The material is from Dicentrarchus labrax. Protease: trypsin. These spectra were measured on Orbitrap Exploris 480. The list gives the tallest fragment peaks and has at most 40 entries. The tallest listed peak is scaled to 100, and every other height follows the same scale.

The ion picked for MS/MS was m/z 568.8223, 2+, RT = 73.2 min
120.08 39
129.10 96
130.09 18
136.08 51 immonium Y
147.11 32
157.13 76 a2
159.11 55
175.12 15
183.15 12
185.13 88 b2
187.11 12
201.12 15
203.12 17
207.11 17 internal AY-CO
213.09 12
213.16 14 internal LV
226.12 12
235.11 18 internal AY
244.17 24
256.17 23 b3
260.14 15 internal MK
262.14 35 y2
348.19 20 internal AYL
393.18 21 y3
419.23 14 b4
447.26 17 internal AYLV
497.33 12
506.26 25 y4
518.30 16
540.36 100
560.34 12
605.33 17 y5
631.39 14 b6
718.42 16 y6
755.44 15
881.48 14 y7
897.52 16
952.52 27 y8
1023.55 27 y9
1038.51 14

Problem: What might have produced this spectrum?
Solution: IAAYLVLMKD, probability 0.99

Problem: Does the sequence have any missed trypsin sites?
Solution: The chain stayed uncut after K9, which makes 1.

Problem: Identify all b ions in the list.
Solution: b2, b3, b4 and b6.

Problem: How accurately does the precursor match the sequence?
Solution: Against the calculated m/z of 568.8228, the error is -0.9 ppm.

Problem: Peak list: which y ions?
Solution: y2, y3, y4, y5, y6, y7, y8 and y9.